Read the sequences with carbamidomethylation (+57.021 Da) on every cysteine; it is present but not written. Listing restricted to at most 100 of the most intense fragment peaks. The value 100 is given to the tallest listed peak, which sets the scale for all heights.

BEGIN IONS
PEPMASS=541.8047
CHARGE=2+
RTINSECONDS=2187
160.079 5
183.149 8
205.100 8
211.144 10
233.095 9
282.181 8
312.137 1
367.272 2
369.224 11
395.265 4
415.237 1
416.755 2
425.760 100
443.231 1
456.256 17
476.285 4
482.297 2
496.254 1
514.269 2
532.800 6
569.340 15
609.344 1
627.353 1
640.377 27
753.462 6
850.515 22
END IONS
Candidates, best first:
* MTPLALSPPR (very high, 99%)
Mods: none; Chemical formula: C48H83N13O13S; Monoisotopic mass: 1081.5954 Da; Precursor mass error: -0.5 ppm; Matched intensity: 98%; Cleavages seen: 7 of 9; Precursor neutral mass: 1081.595 Da
Interpreted peaks:
- y8^2+, 425.760
- y6, 640.377
- y8, 850.515
- y4, 456.256
- y5, 569.340
- y3, 369.224
- int(PL), 211.144
- b2, 233.095
- a2, 205.100
- int(PL-CO), 183.149
- int(PLA), 282.181
- precursor-H2O^2+, 532.800
- y7, 753.462
- y9^2+, 476.285
- int(PLAL), 395.265
- b5, 514.269
- int(PLALS), 482.297
- y8-H2O^2+, 416.755
- b3-H2O, 312.137
- b5-H2O, 496.254
- b4, 443.231
- b6-H2O, 609.344
- a4, 415.237
- b6, 627.353

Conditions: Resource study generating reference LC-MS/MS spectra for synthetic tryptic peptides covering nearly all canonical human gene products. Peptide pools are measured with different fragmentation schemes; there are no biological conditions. Sample conditions: run type: standard. Spectra were acquired by HCD fragmentation. Origin: chemical peptide synthesis.